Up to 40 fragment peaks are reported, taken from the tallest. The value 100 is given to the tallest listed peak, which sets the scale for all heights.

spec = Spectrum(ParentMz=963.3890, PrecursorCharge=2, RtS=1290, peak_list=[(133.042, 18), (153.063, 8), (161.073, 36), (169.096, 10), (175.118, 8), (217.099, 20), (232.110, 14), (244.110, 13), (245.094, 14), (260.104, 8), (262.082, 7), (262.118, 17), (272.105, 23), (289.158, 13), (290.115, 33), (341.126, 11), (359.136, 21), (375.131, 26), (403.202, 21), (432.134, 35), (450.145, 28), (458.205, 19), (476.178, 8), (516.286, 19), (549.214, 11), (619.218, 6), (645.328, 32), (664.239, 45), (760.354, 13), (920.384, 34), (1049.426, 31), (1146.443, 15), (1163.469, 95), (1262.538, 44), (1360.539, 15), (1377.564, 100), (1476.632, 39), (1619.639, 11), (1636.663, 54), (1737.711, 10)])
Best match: [+57.0215]-MTC[+57.0215]VDVNEC[+57.0215]DELNNR (prob. 0.70); or M[+57.0215]TC[+57.0215]VDVNEC[+57.0215]DELNNR (prob. 0.20)
Positional isomers that this scan does not fully resolve.
From protein: Latent-transforming growth factor beta-binding protein 1 (LTBP1, Q14766) | Residues: 1658-1672 | Observed mass: 1924.763 Da
What each peak is, assuming the first:
y1	175.118
y2	289.158
y3	403.202
y4	516.286
y5	645.328
y6	760.354
y7	920.384
y8	1049.426
y9	1163.469
y10	1262.538
y11	1377.564
y12	1476.632
y13	1636.663
y14	1737.711
b2	290.115
b3	450.145
b4	549.214
b5	664.239
y9-NH3	1146.443
y11-NH3	1360.539
y13-NH3	1619.639
b2-H2O	272.105
b3-H2O	432.134
a1	161.073
a2	262.118
int C[+57.0215]V-CO	232.110
int C[+57.0215]V	260.104
int TC[+57.0215]	262.082
int C[+57.0215]VD	375.131
int TC[+57.0215]VD	476.178
imm C(cam)	133.042

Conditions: The sample derives from Homo sapiens. Recorded for this sample: strain: HEK293T; material: recombinant protein purified from conditioned medium; genotype: wild type; protein: LTBP1. Enzymatic digestion was performed using trypsin. Measured on Q Exactive (HCD).